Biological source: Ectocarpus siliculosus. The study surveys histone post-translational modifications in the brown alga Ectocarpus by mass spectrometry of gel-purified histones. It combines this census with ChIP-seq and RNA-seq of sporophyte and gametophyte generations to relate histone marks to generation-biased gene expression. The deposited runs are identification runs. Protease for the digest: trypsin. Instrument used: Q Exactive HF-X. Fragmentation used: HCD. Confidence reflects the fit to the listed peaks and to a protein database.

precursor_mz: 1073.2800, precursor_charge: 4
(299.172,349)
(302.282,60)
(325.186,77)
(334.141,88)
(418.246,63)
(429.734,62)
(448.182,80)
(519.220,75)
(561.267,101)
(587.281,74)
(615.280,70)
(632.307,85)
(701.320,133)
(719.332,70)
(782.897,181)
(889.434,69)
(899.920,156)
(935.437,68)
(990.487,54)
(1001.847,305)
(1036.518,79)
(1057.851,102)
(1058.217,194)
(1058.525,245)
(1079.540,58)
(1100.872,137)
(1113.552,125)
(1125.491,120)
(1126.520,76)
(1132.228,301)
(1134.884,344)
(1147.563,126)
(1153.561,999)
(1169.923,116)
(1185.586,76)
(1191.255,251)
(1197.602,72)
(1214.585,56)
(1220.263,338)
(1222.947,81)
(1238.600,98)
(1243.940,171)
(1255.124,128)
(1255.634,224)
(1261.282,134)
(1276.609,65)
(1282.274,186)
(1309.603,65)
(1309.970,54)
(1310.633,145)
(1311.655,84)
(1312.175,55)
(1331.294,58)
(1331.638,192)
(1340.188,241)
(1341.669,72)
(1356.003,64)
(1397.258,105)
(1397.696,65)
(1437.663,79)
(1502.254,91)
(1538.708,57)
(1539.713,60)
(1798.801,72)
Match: INAFDASIGTESCVM[Oxidation]SFIVQRPITEPGFYLERNEVQGR (fairly confident, 90%)
Chemical formula: C188H293N51O60S2 | Calculated monoisotopic mass: 4289.0885 Da | Precursor mass error: +0.6 ppm | Explained intensity: 43% | Measured neutral mass: 4289.091 Da
Identified fragments: 299.17 is b3, 334.14 is internal AFD, 429.73 is y7++, 448.18 is internal NAFD, 561.27 is b5, 615.28 is b6-NH3, 632.31 is b6, 701.32 is b7-H2O, 719.33 is b7, 782.90 is y13++, 889.43 is b9, 990.49 is b10, 1057.85 is y27+++, 1100.87 is y28+++, 1153.56 is y30+++, 1191.26 is y31+++, 1220.26 is y32+++, 1243.94 is y33+++, 1282.27 is y34+++, 1331.29 is y35+++, 1331.64 is y35+++ M+1